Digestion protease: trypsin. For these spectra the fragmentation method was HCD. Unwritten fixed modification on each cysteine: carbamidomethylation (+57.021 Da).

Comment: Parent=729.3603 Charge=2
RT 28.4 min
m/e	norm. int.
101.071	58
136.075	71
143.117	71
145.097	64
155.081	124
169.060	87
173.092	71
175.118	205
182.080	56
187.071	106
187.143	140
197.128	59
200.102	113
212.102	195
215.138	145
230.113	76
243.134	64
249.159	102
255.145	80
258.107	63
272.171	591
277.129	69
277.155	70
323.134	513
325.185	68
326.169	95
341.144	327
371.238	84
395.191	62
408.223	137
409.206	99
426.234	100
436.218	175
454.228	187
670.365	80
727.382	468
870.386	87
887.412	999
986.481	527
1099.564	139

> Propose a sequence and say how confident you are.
{"EGATLVCGGNQVPR": 0.99}

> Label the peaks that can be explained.
175.118 y1, 272.171 y2, 371.238 y3, 670.365 y6, 727.382 y7, 887.412 y8, 986.481 y9, 1099.564 y10, 187.071 b2, 258.107 b3, 255.145 y2-NH3, 870.386 y8-NH3, 169.060 b2-H2O, 341.144 b4-H2O, 454.228 b5-H2O, 230.113 a3, 145.097 internal AT-CO, 155.081 internal AT-H2O, 173.092 internal AT, 187.143 internal TL-CO, 197.128 internal VP, 215.138 internal TL, 325.185 internal QVP, 101.071 immonium Q

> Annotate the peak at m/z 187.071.
The m/z 187.071 peak is b2, meaning the first 2 residues (EG), charge 1+.

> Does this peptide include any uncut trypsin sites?
No missed cleavages.

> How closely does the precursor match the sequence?
The calculated m/z equals 729.3619; accordingly, the error equals -2.2 ppm.